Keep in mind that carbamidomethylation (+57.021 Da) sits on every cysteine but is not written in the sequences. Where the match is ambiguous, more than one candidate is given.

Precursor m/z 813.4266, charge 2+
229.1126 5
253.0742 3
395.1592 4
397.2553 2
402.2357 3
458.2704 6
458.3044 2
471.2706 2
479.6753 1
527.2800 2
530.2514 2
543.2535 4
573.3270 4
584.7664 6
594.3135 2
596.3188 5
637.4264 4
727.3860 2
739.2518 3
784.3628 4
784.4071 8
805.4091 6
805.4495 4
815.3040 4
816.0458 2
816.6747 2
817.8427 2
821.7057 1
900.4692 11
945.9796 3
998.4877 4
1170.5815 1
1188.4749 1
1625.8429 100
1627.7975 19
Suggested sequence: AFHVRDPETDALVR (prob. 60%)
Peak labels:
229.1126 5 unassigned
253.0742 3 unassigned
395.1592 4 unassigned
397.2553 2 unassigned
402.2357 3 unassigned
458.2704 6 unassigned
458.3044 2 y4
471.2706 2 unassigned
479.6753 1 unassigned
527.2800 2 unassigned
530.2514 2 unassigned
543.2535 4 unassigned
573.3270 4 y5
584.7664 6 b10²⁺
594.3135 2 b5-NH3
596.3188 5 unassigned
637.4264 4 unassigned
727.3860 2 unassigned
739.2518 3 unassigned
784.3628 4 unassigned
784.4071 8 unassigned
805.4091 6 b7-H2O
805.4495 4 unassigned
815.3040 4 unassigned
816.0458 2 unassigned
816.6747 2 unassigned
817.8427 2 unassigned
821.7057 1 unassigned
900.4692 11 y8
945.9796 3 unassigned
998.4877 4 y9-NH3
1170.5815 1 unassigned
1188.4749 1 unassigned
1625.8429 100 prec
1627.7975 19 unassigned

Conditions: Derived from Caulobacter vibrioides NA1000. Experimental condition: strain: NA1000; material: whole cells. For digestion, trypsin was used. Source instrument: timsTOF Pro.